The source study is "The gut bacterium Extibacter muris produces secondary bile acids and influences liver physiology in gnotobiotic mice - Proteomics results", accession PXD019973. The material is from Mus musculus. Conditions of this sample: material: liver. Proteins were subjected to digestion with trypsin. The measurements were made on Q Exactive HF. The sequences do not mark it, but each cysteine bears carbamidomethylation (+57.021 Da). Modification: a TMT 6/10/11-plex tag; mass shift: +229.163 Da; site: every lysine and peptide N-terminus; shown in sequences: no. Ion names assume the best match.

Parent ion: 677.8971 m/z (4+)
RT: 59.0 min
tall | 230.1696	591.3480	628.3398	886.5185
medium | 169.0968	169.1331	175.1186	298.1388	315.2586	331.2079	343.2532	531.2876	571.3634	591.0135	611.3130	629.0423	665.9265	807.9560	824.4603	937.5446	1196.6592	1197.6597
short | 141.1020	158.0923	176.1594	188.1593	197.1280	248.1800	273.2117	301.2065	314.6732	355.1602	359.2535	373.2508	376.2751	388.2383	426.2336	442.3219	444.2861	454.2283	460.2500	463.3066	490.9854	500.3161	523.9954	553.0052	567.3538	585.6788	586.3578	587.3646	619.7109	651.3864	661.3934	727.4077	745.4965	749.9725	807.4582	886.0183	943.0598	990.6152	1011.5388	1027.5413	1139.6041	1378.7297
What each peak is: 141.1020 int(PA-CO) | 158.0923 y1-NH3+ | 169.0968 int(PA) | 169.1331 int(PV-CO) | 175.1186 y1+ | 197.1280 int(PV) | 230.1696 whole tag | 273.2117 a1+ | 298.1388 int(PAE) | 301.2065 b1+ | 314.6732 y6++ | 331.2079 y3+ | 355.1602 int(PAEG) | 373.2508 b3++ | 388.2383 b2+ | 444.2861 b6+++ | 454.2283 int(PAEGV) | 460.2500 y4+ | 500.3161 b8+++ | 523.9954 b9+++ | 531.2876 y5+ | 553.0052 b10+++ | 586.3578 int(KPM) | 591.3480 b11+++ | 611.3130 y6-NH3+ | 628.3398 y6+ | 629.0423 b12+++ | 661.3934 b13+++ | 665.9265 b6++ | 727.4077 y7+ | 745.4965 b3+ | 749.9725 b8++ | 824.4603 y8+ | 886.5185 b11++ | 937.5446 y9+ | 943.0598 b12++ | 1139.6041 y11+ | 1378.7297 y14+
Ranked matches:
#1 ASKPMKPAASDLPVPAEGVR (almost certain, 99%)
Mods: only the fixed ones
Precursor mass error: -2.6 ppm
Backbone bonds with an ion: 15 of 19
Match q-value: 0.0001
Taxon: Mus musculus
Neutral mass: 2707.559 Da
Residues whose order the peaks leave open: P4-K6, P7-A8, G18-V19